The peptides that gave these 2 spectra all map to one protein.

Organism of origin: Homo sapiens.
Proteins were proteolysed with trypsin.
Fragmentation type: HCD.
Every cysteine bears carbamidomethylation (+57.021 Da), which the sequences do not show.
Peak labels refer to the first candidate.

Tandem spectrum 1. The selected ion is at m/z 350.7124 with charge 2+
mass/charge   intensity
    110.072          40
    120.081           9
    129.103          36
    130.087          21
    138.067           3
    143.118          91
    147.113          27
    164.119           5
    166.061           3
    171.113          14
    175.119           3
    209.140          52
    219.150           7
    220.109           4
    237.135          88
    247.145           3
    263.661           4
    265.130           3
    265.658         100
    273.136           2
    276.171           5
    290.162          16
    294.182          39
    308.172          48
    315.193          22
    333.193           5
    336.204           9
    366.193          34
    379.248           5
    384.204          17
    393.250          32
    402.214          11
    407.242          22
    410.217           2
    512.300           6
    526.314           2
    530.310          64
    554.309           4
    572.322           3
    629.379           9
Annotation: y4^2 265.658 | a2 143.118 | int VH 237.135 | y4 530.310 | int VH-CO 209.140 | b3 308.172 | Imm-H 110.072 | y2 294.182 | y1-H2O 129.103 | y3 393.250 | y1 147.113 | b4 407.242 | y5^2 315.193 | y1-NH3 130.087 | int HVF 384.204 | b3-H2O 290.162 | b2 171.113 | int VHV 336.204 | Imm-F 120.081 | y5 629.379 | int VF-CO 219.150 | y4-H2O 512.300 | y2-H2O 276.171 | a4 379.248 | b5 554.309 | int VF 247.145 | a5 526.314
Leading candidate: AVHVFK
Certainty: 99%

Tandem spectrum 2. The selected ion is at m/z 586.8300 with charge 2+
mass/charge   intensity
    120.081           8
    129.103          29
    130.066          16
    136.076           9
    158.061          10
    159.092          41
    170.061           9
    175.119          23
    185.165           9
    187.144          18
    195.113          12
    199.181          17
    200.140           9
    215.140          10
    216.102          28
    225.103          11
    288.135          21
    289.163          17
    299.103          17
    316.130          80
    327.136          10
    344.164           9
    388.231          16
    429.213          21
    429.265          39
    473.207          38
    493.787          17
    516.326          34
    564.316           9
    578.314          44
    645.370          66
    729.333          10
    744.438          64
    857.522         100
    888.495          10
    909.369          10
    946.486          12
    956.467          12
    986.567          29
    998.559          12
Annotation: y7 857.522 | b2 316.130 | y5 645.370 | y6 744.438 | parent-NH3^2 578.314 | Imm-W 159.092 | y7^2 429.265 | y4 516.326 | y8 986.567 | y1 175.119 | a2 288.135 | b3 429.213 | y2 289.163 | y8^2 493.787 | y3 388.231
Leading candidate: WELVEKVNR
Certainty: 99%

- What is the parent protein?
  E3 ubiquitin-protein ligase RNF34 (RNF34, Q969K3).

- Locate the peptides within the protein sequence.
  WELVEKVNR (290-298), AVHVFK (366-371).

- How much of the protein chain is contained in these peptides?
  Coverage 4% (15/372 residues).